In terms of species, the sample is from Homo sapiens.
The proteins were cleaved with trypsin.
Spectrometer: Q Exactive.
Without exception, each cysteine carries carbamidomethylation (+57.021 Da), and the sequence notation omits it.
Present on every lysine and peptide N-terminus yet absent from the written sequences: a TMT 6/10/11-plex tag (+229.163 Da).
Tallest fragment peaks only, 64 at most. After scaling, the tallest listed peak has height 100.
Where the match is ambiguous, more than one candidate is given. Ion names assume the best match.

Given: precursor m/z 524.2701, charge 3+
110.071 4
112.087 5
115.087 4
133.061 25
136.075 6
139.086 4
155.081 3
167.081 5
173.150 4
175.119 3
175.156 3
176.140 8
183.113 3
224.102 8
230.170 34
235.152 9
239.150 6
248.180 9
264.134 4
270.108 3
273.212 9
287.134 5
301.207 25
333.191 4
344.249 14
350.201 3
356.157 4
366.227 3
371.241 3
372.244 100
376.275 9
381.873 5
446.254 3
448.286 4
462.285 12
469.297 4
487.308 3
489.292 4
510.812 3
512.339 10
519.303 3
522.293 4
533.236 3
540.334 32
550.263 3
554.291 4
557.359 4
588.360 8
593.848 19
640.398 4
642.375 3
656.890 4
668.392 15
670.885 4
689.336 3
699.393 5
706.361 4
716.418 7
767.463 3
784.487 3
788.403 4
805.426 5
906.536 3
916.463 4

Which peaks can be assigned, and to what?
372.244 -> b2 | 230.170 -> whole tag | 540.334 -> b4 | 133.061 -> y1 | 301.207 -> b1 | 593.848 -> b10-H3PO4++ | 668.392 -> b5 | 344.249 -> a2 | 462.285 -> b7++ | 512.339 -> a4 | 273.212 -> a1 | 287.134 -> y3 | 112.087 -> R-NH3 immonium | 805.426 -> y8-H3PO4 | 469.297 -> b3 | 640.398 -> a5 | 706.361 -> y7-H3PO4 | 670.885 -> b12-H3PO4++ | 356.157 -> y4-H3PO4 | 550.263 -> y6-H3PO4 | 906.536 -> b7-NH3 | 510.812 -> b8++ | 767.463 -> b6 | 155.081 -> internal PG | 642.375 -> b11-H3PO4++ | 270.108 -> y3-NH3

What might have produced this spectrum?
1) AAPAQVRPPS[+79.9663]PGN, probability 99%

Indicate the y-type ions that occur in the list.
y1 and y3.